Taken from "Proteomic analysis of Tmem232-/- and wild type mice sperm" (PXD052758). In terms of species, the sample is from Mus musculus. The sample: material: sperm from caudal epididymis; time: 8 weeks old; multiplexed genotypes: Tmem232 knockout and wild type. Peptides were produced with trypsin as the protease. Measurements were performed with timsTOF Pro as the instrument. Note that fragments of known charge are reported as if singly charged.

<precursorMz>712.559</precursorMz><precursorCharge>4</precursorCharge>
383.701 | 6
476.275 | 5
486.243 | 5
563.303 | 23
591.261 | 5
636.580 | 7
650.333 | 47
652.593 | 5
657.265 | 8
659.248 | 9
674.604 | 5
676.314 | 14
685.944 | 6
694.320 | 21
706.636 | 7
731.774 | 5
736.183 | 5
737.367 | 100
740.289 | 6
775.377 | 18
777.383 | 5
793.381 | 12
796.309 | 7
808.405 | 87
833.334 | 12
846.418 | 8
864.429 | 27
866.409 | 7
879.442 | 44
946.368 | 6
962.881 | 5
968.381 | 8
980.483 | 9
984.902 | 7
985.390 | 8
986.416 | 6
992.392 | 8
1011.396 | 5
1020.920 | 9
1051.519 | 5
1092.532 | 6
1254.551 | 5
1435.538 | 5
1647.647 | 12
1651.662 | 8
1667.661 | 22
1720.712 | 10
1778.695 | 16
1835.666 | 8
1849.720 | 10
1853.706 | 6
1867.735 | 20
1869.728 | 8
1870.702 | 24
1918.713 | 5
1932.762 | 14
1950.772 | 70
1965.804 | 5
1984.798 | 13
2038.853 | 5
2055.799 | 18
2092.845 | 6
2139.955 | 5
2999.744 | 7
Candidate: EKLC[+57.0215]YVALDFENEM[+15.9949]ATAASSSSLEK and a calcium ion in place of two protons (+37.947 Da), position not fixed by the fragments (highly likely, 90%)
Peak assignments:
y7 737.367
y8 808.405
b16-H2O 1950.772
y6 650.333
y9 879.442
b7 864.429
y17 1870.702
y5 563.303
b5 694.320
b15 1867.735
b6-H2O 775.377
b14-H2O 1778.695
b5-H2O 676.314
b6 793.381
b15-H2O 1849.720
y10 980.483
b7-H2O 846.418
b16++ 984.902
y15-NH3++ 796.309
y14++ 740.289
b9 1092.532
y17-NH3 1853.706
b18-H2O 2092.845
y14-NH3++ 731.774
y12-NH3++ 591.261
y11 1051.519
y4 476.275
y18-H2O 1965.804